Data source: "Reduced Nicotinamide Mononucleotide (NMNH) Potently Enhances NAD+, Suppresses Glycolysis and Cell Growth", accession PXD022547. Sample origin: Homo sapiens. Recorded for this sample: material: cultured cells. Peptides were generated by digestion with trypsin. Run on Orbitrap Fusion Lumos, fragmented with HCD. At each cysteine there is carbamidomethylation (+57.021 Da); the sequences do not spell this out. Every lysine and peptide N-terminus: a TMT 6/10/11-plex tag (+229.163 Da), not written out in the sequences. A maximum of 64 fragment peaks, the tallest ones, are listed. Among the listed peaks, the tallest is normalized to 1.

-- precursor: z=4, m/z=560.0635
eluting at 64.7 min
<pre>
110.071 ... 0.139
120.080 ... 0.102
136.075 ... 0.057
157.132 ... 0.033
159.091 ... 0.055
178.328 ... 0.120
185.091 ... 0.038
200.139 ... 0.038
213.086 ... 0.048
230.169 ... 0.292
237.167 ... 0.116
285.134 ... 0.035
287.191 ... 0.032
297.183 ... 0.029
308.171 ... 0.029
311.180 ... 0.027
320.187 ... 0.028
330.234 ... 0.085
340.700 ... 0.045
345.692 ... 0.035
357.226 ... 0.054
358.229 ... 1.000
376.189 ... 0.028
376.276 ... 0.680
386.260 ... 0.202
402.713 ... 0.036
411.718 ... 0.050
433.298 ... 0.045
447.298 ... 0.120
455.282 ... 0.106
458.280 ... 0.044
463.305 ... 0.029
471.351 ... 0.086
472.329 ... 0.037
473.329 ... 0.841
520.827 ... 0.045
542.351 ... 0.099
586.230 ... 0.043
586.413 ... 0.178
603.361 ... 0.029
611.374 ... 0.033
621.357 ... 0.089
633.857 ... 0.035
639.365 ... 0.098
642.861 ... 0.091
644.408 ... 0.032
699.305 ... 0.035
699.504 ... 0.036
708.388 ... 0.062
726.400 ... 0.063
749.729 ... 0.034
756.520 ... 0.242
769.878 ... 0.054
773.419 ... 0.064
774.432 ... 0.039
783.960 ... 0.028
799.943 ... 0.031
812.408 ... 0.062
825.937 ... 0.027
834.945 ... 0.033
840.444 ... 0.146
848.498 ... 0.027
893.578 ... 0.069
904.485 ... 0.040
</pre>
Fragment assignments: 376.276 y1 +K, 473.329 y2 +P, 237.167 y2^2, 586.413 y3 +L, 699.504 y4 +L, 756.520 y5 +G, 893.578 y6 +H, 520.827 y7^2 +F, 642.861 y9^2 +ED, 799.943 y12^2 +SNI, 287.191 b1 +G, 358.229 b2 +A, 455.282 b3 +P, 639.365 b5 +PS, 726.400 b6 +S, 840.444 b7 +N, 769.878 b13^2, 633.857 y9-18^2, 834.945 y13-17^2, 621.357 b5-18, 708.388 b6-18, 330.234 a2, 611.374 a5, 185.091 int(PS), 285.134 int(FH), 308.171 int(HGL), 110.071 H immonium, 120.080 F immonium, 230.169 cleaved tag
Proposed sequence: GAPPSSNIEDFHGLLPK
Confidence: confident, 99%
Runners-up: none
Precursor mass error: -0.4 ppm
Share of listed intensity explained: 73%
Protein's organism: Homo sapiens
Precursor neutral mass: 2236.225 Da